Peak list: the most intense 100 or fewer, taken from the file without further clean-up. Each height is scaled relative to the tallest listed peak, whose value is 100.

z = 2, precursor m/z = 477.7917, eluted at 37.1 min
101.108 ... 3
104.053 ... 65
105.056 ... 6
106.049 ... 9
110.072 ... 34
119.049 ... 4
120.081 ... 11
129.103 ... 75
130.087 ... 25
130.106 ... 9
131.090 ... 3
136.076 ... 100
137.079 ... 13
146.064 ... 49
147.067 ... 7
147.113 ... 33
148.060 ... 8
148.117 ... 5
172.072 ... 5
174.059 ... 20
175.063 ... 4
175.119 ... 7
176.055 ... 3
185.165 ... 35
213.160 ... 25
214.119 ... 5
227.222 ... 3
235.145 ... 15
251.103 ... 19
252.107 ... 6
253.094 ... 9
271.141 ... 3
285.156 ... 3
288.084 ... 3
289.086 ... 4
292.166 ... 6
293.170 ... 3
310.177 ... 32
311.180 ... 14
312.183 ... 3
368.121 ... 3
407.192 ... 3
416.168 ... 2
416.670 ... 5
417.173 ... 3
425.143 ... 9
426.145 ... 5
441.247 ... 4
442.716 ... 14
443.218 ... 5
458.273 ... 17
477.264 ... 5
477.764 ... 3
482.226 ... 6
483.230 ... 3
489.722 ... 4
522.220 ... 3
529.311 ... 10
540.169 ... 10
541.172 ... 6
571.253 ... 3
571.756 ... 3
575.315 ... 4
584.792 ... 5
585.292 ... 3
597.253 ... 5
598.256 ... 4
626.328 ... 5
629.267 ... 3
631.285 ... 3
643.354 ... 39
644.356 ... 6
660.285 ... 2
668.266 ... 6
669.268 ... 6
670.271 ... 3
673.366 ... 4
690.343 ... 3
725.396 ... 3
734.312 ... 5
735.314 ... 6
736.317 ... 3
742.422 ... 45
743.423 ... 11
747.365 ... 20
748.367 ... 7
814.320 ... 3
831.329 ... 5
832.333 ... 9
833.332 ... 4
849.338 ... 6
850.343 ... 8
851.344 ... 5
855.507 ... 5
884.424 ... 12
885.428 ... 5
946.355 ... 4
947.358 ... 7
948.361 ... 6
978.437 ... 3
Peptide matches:
1. VLVNAPVSR (prob. 99%)
Modified residues: none
Chemical formula: C42H75N13O12
Theoretical neutral mass: 953.5658 Da
Explained intensity: 20%
Cleavages seen: 6 of 8
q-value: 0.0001
From protein: Inactive all-trans-retinol 13,14-reductase (retsatl, B0S6C5)
Position in protein: 308-316
Species: Danio rerio
Observed mass: 953.569 Da
Peak labels: [(175.119, "y1"), (185.165, "a2"), (213.160, "b2"), (285.156, "int VNA"), (441.247, "y4-NH3"), (458.273, "y4"), (529.311, "y5"), (626.328, "y6-NH3"), (643.354, "y6"), (644.356, "y6 isotope"), (725.396, "y7-NH3"), (742.422, "y7"), (743.423, "y7 isotope"), (855.507, "y8")]

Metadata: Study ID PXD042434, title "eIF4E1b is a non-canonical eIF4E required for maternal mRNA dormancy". The sample comes from Danio rerio. Cleavage enzyme: trypsin. MS/MS fragmentation: HCD.